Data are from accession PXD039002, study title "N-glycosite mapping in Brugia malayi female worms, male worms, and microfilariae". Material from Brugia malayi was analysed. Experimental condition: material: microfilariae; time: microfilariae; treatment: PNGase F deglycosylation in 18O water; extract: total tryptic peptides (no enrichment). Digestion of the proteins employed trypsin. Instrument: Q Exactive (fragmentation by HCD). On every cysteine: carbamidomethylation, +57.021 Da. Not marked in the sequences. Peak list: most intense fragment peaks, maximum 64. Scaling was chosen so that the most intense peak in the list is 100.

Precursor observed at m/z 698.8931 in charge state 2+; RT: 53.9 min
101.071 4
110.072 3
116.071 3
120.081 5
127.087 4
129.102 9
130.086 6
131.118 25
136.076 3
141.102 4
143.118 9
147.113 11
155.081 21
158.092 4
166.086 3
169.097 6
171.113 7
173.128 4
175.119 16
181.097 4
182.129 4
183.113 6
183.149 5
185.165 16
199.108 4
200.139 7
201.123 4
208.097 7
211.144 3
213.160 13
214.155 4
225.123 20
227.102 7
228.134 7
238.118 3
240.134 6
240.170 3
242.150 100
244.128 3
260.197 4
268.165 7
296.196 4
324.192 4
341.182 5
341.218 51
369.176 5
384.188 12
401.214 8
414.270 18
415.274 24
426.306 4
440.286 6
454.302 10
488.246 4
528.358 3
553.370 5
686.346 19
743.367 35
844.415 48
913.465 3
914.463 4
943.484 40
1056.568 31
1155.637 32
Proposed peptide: IQVIVTGPTSPER
Match confidence: almost certain
Modifications: none
Formula: C61H105N17O20
Calculated monoisotopic mass: 1395.7722 Da
Mass error: -0.4 ppm
Backbone bonds with an ion: 9 of 12
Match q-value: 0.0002
Protein's organism: Brugia malayi
Precursor neutral mass: 1395.772 Da
Ion assignments: imm(Q) = 101.071, internal GP-CO = 127.087, internal GP = 155.081, y1-NH3+ = 158.092, internal PT-CO = 171.113, internal VT-CO = 173.128, y1+ = 175.119, internal PT-H2O = 181.097, internal VT-H2O = 183.113, internal VI-CO = 185.165, internal PT = 199.108, internal QV-CO = 200.139, internal VT = 201.123, internal VI = 213.160, a2+ = 214.155, b2-NH3+ = 225.123, internal PE = 227.102, internal QV = 228.134, b2+ = 242.150, b3-NH3+ = 324.192, b3+ = 341.218, y3-NH3+ = 384.188, y3+ = 401.214, a4+ = 426.306, internal QVIV = 440.286, b4+ = 454.302, y4+ = 488.246, b5+ = 553.370, y6+ = 686.346, y7+ = 743.367, y8+ = 844.415, y9+ = 943.484, y10+ = 1056.568, y11+ = 1155.637